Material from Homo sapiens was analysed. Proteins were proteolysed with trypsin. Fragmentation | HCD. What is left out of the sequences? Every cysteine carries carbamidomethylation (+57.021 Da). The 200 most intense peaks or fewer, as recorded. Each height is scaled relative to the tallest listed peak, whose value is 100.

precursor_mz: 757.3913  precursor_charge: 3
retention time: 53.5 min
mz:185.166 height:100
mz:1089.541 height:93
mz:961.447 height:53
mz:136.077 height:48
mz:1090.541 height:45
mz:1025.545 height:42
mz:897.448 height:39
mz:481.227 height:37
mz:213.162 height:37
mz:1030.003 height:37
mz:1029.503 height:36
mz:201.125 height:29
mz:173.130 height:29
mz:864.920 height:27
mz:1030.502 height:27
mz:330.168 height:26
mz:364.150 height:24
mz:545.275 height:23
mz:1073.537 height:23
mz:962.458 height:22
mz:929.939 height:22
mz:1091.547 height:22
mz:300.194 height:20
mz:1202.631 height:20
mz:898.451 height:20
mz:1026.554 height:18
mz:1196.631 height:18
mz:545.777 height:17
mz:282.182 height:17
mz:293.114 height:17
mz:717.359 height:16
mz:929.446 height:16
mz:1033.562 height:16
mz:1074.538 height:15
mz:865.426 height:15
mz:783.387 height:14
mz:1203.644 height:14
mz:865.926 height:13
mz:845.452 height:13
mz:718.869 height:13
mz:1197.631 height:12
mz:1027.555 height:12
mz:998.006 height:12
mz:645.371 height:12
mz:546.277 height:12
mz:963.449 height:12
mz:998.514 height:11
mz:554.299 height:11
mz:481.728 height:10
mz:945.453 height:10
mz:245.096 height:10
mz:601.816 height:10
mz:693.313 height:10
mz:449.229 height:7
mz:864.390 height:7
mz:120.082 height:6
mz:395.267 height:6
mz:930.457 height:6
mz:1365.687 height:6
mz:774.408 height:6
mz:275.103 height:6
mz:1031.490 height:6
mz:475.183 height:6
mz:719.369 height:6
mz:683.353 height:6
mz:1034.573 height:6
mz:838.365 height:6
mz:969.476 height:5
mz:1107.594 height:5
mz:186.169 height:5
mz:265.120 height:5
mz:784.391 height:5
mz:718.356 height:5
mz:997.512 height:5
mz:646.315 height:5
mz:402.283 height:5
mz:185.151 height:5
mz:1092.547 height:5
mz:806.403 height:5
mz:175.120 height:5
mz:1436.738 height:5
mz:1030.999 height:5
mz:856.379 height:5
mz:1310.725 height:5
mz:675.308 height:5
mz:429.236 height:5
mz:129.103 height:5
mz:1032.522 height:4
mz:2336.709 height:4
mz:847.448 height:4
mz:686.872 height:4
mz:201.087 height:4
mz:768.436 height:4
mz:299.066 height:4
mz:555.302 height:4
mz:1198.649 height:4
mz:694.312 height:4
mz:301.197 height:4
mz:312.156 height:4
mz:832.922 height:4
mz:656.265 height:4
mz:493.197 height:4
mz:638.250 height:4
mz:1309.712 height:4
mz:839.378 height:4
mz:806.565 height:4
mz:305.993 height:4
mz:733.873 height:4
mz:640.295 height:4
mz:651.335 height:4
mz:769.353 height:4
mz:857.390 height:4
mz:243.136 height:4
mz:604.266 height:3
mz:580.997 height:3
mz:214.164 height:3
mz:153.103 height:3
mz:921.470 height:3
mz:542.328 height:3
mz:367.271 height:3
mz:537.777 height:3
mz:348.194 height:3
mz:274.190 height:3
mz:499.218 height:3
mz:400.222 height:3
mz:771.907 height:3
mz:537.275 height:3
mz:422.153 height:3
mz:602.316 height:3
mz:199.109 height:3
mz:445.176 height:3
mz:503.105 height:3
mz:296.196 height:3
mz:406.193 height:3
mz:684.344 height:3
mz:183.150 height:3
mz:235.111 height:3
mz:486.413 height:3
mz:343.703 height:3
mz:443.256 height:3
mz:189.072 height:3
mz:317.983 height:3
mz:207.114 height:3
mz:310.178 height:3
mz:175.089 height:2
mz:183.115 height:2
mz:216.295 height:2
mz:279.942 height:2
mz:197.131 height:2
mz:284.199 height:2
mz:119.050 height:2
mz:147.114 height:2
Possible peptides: {"VISLEYEAYLPM[Oxidation]AENEVRK": "99%"}
Calculated mass: 2269.1300 Da | Precursor mass error: +9.7 ppm | Matched intensity: 64% | Protein match: Molybdopterin synthase catalytic subunit (MOCS2, O96007) | Protein positions: 87-105 | Organism: Homo sapiens | Stretches of unproven order: V1-I2, P11-M12, N15-E16, V17-R18
Fragment annotation: 147.114: y1, 402.283: y3, 645.371: y5, 774.408: y6, 845.452: y7, 1089.541: y9, 545.275: y9 2+, 1202.631: y10, 601.816: y10 2+, 1365.687: y11, 683.353: y11 2+, 1436.738: y12, 718.869: y12 2+, 783.387: y13 2+, 864.920: y14 2+, 929.446: y15 2+, 1029.503: y17 2+, 213.162: b2, 300.194: b3, 542.328: b5, 129.103: y1-H2O, 1025.545: y9-CH4SO, 686.872: y12-CH4SO 2+, 832.922: y14-CH4SO 2+, 897.448: y15-CH4SO 2+, 282.182: b3-H2O, 395.267: b4-H2O, 185.166: a2, 173.130: internal IS-CO, 183.115: internal IS-H2O, 201.087: internal EA, 201.125: internal IS, 207.114: internal AY-CO, 235.111: internal AY, 243.136: internal LE, 245.096: internal PM[Oxidation], 265.120: internal EY-CO, 275.103: internal EY-H2O, 293.114: internal EY, 312.156: internal SLE-H2O, 330.168: internal SLE, 348.194: internal AYL, 364.150: internal YEA, 443.256: internal ISLE, 445.176: internal PM[Oxidation]AE, 493.197: internal EYEA, 136.077: Y immonium, 186.169: a2 iso1, 214.164: b2 iso1, 301.197: b3 iso1, 545.777: y9 2+ iso1, 546.277: y9 2+ iso2, 602.316: y10 2+ iso1, 719.369: y12 2+ iso1, 865.426: y14 2+ iso1, 865.926: y14 2+ iso2, 1026.554: y9-CH4SO iso1, 1027.555: y9-CH4SO iso2, 1030.003: y17 2+ iso1, 1030.502: y17 2+ iso2, 1030.999: y17 2+ iso3, 1090.541: y9 iso1, 1091.547: y9 iso2, 1092.547: y9 iso3, 1203.644: y10 iso1